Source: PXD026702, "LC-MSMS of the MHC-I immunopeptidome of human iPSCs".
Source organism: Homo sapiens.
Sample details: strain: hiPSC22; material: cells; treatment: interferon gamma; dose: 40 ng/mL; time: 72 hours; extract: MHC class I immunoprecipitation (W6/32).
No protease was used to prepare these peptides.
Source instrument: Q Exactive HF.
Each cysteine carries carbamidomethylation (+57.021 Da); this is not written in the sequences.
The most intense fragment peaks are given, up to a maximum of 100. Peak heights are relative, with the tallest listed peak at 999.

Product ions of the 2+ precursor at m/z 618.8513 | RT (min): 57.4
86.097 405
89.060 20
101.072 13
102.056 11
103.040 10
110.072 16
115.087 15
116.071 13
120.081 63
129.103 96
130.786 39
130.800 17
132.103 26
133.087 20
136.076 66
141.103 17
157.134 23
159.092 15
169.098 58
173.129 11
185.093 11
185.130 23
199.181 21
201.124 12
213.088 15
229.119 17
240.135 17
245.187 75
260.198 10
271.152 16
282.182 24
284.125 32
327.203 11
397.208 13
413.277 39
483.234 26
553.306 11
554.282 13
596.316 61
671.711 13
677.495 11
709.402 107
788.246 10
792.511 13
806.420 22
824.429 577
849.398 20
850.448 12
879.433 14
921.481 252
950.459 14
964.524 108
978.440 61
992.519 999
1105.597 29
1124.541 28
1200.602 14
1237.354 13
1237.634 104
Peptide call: NRPDIIDPAIL
Confidence: leaning, 70%
Runners-up: NRPDLLDPALL (doubtful, 15%); NRPDILDPALL (doubtful, 15%)
Explained peaks under the best match:
86.097 Imm-L/I
132.103 y1
141.103 internal PA-CO
157.134 internal AI-CO
169.098 internal PA
185.093 internal PD-CO
185.130 internal AI
201.124 internal DI-CO
213.088 internal PD
229.119 internal DI
245.187 y2
271.152 b2
282.182 internal PAI
284.125 internal DPA
397.208 internal IDPA
413.277 y4
483.234 b4
553.306 b10 2+
554.282 internal PDIID
596.316 b5
709.402 b6
806.420 b7-H2O
824.429 b7
921.481 b8
964.524 a9
992.519 b9
1105.597 b10